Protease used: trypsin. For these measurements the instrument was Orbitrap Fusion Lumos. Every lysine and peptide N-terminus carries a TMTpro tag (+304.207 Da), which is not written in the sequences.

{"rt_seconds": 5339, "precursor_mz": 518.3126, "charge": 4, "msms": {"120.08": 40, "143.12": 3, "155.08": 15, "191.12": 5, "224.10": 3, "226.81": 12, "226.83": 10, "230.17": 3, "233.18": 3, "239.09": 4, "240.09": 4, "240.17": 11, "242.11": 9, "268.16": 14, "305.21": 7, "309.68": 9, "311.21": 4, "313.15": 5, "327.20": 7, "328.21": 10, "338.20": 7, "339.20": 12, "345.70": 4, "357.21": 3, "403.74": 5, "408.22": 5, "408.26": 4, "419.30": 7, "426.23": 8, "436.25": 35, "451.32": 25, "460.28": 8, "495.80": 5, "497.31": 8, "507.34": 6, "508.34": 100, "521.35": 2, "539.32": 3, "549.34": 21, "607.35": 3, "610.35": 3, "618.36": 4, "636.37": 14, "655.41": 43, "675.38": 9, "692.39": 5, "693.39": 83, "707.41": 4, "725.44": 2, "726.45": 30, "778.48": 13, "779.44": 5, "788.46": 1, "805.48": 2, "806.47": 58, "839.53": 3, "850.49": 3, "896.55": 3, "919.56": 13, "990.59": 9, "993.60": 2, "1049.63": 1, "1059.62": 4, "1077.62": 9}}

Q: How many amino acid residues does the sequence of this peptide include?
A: Length: 15 residues.

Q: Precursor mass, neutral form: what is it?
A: The m/z less the proton mass (1.00728), all multiplied by 4, is 2069.221 Da.

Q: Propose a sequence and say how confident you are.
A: MISGILASPGIAFGK - almost certain, 99%

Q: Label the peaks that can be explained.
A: 120.08: immonium F, 155.08: internal PG, 224.10: internal SPG-H2O, 242.11: internal SPG, 268.16: internal PGI, 305.21: whole tag, 313.15: internal ASPG, 328.21: y3^2, 339.20: internal PGIA, 408.26: a1, 436.25: b1, 451.32: y1, 497.31: y7^2, 508.34: y2, 521.35: a2, 549.34: b2, 618.36: b3-H2O, 636.37: b3, 655.41: y3, 675.38: b4-H2O, 693.39: b4, 726.45: y4, 778.48: a5, 788.46: b5-H2O, 806.47: b5, 839.53: y5, 896.55: y6, 919.56: b6, 990.59: b7, 993.60: y7, 1049.63: a8, 1059.62: b8-H2O, 1077.62: b8

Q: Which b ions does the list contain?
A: b1, b2, b3, b4, b5, b6, b7 and b8.

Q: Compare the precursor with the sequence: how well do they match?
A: The theoretical value, m/z 518.3124, yields a relative error of +0.4 ppm.

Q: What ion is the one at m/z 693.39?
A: What appears at m/z 693.39 is b4, namely the first 4 residues (MISG), charge 1+.